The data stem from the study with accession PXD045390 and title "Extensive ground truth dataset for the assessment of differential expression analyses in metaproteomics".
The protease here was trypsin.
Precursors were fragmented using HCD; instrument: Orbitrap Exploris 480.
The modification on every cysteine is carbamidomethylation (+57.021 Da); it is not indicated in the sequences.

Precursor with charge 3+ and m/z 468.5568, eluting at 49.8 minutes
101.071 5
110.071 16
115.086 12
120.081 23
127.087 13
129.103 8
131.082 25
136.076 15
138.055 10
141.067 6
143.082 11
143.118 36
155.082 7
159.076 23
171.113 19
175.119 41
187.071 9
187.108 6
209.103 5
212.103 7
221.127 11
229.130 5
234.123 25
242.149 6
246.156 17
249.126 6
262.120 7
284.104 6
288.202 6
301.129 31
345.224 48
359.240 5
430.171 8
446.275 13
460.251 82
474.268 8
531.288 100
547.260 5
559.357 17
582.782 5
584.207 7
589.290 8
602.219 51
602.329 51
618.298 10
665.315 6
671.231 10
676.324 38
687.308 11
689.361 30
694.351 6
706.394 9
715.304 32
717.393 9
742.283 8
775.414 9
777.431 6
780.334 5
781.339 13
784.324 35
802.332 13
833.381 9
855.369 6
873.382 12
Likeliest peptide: YHEGDISAADVAR, 0.99
Modified residues: none
Mass error: +0.6 ppm
Bonds covered: 10 of 12
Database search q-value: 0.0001
Observed mass: 1402.649 Da
Labelled peaks:
101.071 5 none
110.071 16 H immonium
115.086 12 int(AA-CO)
120.081 23 none
127.087 13 none
129.103 8 none
131.082 25 int(SA-CO)
136.076 15 Y immonium
138.055 10 none
141.067 6 int(SA-H2O)
143.082 11 int(AA)
143.118 36 int(VA-CO)
155.082 7 none
159.076 23 int(SA)
171.113 19 int(VA)
175.119 41 y1
187.071 9 int(EG)
187.108 6 none
209.103 5 none
212.103 7 none
221.127 11 none
229.130 5 y2-NH3
234.123 25 none
242.149 6 none
246.156 17 y2
249.126 6 none
262.120 7 none
284.104 6 none
288.202 6 none
301.129 31 b2
345.224 48 y3
359.240 5 none
430.171 8 b3
446.275 13 none
460.251 82 y4
474.268 8 none
531.288 100 y5
547.260 5 none
559.357 17 none
582.782 5 none
584.207 7 b5-H2O
589.290 8 none
602.219 51 b5
602.329 51 y6
618.298 10 none
665.315 6 none
671.231 10 none
676.324 38 none
687.308 11 a6
689.361 30 y7
694.351 6 none
706.394 9 none
715.304 32 b6
717.393 9 none
742.283 8 none
775.414 9 none
777.431 6 none
780.334 5 none
781.339 13 none
784.324 35 b7-H2O
802.332 13 b7
833.381 9 none
855.369 6 b8-H2O
873.382 12 b8